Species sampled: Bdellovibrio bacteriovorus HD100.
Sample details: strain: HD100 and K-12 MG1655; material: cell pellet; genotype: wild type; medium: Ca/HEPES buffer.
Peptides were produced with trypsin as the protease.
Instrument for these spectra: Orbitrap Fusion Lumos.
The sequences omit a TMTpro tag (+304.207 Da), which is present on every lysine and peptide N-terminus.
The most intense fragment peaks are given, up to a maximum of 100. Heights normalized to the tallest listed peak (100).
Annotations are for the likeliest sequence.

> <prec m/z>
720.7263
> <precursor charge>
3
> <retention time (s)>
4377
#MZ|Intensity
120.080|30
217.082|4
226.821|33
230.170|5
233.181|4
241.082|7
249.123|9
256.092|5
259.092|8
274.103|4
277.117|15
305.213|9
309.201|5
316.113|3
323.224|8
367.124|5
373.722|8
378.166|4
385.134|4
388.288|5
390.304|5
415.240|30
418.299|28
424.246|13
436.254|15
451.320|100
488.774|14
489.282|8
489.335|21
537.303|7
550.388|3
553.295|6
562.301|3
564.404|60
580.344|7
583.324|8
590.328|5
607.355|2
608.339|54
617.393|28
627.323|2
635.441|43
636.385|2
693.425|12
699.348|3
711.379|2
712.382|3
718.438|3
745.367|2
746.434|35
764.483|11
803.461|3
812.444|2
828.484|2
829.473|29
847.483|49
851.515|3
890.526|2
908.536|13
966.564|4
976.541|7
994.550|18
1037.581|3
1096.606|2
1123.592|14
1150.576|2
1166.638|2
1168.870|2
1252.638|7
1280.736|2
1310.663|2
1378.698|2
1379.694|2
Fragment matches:
y1 451.320
y2 564.404
y3 635.441
y4 764.483
y5 851.515
y6 908.536
y7 1037.581
b1 418.299
b2 489.335
b3 617.393
b4 746.434
b5 847.483
b6 994.550
b7 1123.592
b8 1252.638
y6-H2O 890.526
b5-H2O 829.473
b6-H2O 976.541
a1 390.304
a4 718.438
a6 966.564
internal-SE 217.082
internal-EE-H2O 241.082
internal-TF 249.123
internal-EGS-H2O 256.092
internal-EE 259.092
internal-EGS 274.103
internal-FE 277.117
internal-EEG 316.113
internal-ETF 378.166
imm(F) 120.080
cleaved tag 305.213
Sequence: IAQETFEEGSEALK
Confidence: 99%
Chemical formula: C83[13C]14H156N18[15N]4O32
Calculated monoisotopic mass: 2159.1607 Da
Precursor error: -1.7 ppm
Intensity explained: 66%
Backbone bonds with an ion: 13 of 13
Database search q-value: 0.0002
From protein: Malonyl CoA-acyl carrier protein transacylase (fabD, Q6MLJ6)
Protein's organism: Bdellovibrio bacteriovorus
Measured neutral mass: 2159.157 Da
Residues whose order the peaks leave open: none